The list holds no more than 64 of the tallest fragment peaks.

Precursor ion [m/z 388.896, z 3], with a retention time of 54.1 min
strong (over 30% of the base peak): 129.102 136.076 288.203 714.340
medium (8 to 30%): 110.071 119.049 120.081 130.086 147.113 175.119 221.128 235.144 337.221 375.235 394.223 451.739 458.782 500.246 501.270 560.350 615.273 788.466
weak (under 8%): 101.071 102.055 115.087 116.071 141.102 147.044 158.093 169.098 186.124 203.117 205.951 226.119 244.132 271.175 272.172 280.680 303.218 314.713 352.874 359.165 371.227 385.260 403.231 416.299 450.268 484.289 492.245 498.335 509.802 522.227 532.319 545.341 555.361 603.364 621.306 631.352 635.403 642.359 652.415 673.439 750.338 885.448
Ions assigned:
288.20 → y2
175.12 → y1
501.27 → DIK(+57.02)S internal
375.24 → y3
221.13 → a2
337.22 → y5^2
120.08 → immonium F
560.35 → y4
788.47 → y6
458.78 → y7^2
673.44 → y5
492.25 → b4
158.09 → y1-NH3
280.68 → y4^2
532.32 → y8^2
271.18 → y2-NH3
450.27 → y7-NH3^2
Best match: TFKDIK(+57.02)SIR, probable
Modified residues: carbamidomethylation on K6
Species: Saccharomyces cerevisiae
Residues whose order the peaks leave open: none

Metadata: The sample derives from Saccharomyces cerevisiae. Sample conditions: material: mitochondria. The digesting enzyme was trypsin. The data come from Orbitrap Exploris 480.